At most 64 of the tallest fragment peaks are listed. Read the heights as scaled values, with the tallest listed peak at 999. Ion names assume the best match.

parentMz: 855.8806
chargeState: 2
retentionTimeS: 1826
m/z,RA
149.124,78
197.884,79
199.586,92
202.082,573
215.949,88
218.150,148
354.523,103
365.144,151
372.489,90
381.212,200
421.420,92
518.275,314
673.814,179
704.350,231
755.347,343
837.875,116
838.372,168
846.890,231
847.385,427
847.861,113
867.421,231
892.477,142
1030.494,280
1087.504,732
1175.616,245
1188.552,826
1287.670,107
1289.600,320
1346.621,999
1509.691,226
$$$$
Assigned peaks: 218.150 y2 +AK | 381.212 y3 +Y | 518.275 y4 +H | 704.350 y5 +W | 867.421 y6 +Y | 1030.494 y7 +Y | 1087.504 y8 +G | 1188.552 y9 +T | 1289.600 y10 +T | 1346.621 y11 +G | 673.814 y11^2+ | 1509.691 y12 +Y | 755.347 y12^2+ | 202.082 b2 +SN | 365.144 b3 +Y | 846.890 parent-H2O^2+ | 847.385 parent-H2O^2+ isotope
Candidate: SNYGTTGYYWHYAK (99%)
PTMs: none
Elemental formula: C81H103N19O23
Error: -0.5 ppm
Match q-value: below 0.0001
Termini: one end was not made by the enzyme

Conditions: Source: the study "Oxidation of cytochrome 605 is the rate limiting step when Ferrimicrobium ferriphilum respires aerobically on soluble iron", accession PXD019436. The sample is from Ferrimicrobium acidiphilum DSM 19497. Conditions of this sample: strain: DSM 19497; material: cells. Protein digestion was performed with trypsin. The instrument was Orbitrap Fusion, and the fragmentation method was HCD.